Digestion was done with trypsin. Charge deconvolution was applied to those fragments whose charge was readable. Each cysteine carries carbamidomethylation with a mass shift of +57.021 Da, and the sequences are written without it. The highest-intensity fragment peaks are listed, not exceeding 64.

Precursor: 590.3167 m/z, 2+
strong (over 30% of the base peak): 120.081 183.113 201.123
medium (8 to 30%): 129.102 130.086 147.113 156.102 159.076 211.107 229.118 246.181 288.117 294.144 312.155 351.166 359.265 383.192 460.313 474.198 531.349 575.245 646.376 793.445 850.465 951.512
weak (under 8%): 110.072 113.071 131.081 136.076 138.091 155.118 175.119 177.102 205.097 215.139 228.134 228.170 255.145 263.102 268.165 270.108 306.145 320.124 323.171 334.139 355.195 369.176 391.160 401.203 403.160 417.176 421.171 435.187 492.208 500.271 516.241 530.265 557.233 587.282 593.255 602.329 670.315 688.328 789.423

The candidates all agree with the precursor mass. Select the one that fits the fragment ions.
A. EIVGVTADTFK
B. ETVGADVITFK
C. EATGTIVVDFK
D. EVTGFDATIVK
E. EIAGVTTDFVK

Answer: D
b and y ions matched in the spectrum: 1 for A, 3 for B, 1 for C, 10 for D and 2 for E.

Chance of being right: 99%
Explained peaks: a2 = 201.123, immonium F = 120.081, y6 = 646.376, y2 = 246.181, y8 = 850.465, y1 = 147.113, y9 = 951.512, b2-H2O = 211.107, y5 = 531.349, b2 = 229.118, y7 = 793.445, b3-H2O = 312.155, int(TG) = 159.076, y1-H2O = 129.102, y3 = 359.265, y1-NH3 = 130.086, int(DAT) = 288.117, y4 = 460.313, int(DAT-H2O) = 270.108, int(GF-CO) = 177.102, int(TG-CO) = 131.081, int(TGFD) = 421.171, b4-H2O = 369.176, int(DATI) = 401.203, int(GFD) = 320.124, int(TI) = 215.139, int(FD) = 263.102, int(FDAT) = 435.187, int(TGF) = 306.145, y2-H2O = 228.170, int(GF) = 205.097, b5-H2O = 516.241, int(FDA) = 334.139, int(GFDA) = 391.160